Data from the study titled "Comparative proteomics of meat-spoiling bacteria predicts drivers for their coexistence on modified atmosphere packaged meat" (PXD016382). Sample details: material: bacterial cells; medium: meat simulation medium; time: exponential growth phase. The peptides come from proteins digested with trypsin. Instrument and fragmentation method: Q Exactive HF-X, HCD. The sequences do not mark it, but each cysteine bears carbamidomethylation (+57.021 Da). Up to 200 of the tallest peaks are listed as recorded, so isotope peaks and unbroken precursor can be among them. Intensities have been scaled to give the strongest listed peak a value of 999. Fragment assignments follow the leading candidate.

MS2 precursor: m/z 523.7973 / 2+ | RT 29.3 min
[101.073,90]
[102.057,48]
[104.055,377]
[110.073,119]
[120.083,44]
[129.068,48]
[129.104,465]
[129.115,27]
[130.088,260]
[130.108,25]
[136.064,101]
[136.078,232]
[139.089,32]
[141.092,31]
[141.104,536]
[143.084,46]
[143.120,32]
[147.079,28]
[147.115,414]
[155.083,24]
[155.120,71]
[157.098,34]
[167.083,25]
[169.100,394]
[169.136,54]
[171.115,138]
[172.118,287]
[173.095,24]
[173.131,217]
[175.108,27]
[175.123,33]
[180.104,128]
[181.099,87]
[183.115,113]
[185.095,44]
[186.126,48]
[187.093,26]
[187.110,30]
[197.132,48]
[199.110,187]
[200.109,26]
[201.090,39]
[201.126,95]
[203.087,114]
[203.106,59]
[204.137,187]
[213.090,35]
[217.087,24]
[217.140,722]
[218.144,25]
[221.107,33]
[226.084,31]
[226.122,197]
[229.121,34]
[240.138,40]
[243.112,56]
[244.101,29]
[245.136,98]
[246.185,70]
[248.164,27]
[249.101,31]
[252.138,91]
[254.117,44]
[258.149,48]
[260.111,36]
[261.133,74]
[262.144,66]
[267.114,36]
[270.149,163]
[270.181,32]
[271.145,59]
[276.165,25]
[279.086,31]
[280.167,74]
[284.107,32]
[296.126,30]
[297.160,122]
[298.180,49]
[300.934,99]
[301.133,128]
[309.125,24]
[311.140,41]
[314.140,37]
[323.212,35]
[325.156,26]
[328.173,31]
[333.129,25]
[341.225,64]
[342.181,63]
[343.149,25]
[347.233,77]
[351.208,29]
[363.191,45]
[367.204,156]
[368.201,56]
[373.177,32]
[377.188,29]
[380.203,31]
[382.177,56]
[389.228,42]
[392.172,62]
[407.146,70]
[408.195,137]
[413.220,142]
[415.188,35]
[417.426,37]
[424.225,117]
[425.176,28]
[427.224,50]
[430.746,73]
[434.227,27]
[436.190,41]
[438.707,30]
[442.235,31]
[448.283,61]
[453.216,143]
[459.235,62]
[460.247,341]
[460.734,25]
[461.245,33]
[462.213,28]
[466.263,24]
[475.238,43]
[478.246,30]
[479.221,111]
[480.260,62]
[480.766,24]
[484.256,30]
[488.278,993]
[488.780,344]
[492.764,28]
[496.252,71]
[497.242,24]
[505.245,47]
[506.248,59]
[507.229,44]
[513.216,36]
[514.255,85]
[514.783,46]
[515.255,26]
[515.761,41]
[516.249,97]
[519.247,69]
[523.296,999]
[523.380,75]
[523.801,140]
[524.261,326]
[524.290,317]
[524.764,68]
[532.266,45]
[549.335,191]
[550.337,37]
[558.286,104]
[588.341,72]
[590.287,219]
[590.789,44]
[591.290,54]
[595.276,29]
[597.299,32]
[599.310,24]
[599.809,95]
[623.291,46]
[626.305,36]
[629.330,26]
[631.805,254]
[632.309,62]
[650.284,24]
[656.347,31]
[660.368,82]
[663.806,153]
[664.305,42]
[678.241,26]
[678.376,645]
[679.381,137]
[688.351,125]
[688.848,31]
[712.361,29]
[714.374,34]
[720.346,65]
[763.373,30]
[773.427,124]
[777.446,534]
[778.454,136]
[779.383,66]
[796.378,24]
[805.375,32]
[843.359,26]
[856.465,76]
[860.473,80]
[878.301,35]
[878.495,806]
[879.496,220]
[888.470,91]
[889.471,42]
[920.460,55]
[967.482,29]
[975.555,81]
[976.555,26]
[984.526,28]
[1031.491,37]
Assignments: 147.12 [y(1) +K], 246.19 [y(2) +V], 347.23 [y(3) +T], 448.28 [y(4) +T], 549.34 [y(5) +T], 678.38 [y(6) +E], 777.45 [y(7) +V], 389.23 [y(7)++], 878.50 [y(8) +T], 975.56 [y(9) +P], 488.28 [y(9)++], 169.10 [b(2) +AP], 270.15 [b(3) +T], 599.31 [b(6) +VET], 129.10 [y(1)-H2O], 130.09 [y(1)-NH3], 660.37 [y(6)-H2O], 430.75 [y(8)-H2O++], 252.14 [b(3)-H2O], 351.21 [b(4)-H2O], 141.10 [a(2)], 523.80 [prec++], 280.17 [int(PTV-H2O)], 298.18 [int(PTV)], 427.22 [int(PTVE)], 102.06 [immonium E], 130.11 [y(1)-H2O isotope], 488.78 [y(9)++ isotope], 550.34 [y(5) isotope], 679.38 [y(6) isotope], 778.45 [y(7) isotope], 879.50 [y(8) isotope], 976.56 [y(9) isotope]
Proposed peptide: APTVETTTVK, 0.99
Monoisotopic mass: 1045.5655 Da | Mass error: +13.8 ppm | Intensity explained: 36% | Backbone bonds with an ion: 9 of 9 | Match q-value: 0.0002 | Source protein: HlyD family efflux transporter periplasmic adaptor subunit (RAK27_02255, A0AAW9JQ85) | Residues whose order the peaks leave open: none
Probably mixed in: MLM[+15.9949]MQM[+15.9949]GQKPSEK/3 at m/z 524.25, with 245.14 [b(2)], 363.19 [y(3)], 392.17 [b(3)], 460.25 [y(4)], 588.34 [y(5)], 773.43 [y(7)], 920.46 [y(8)]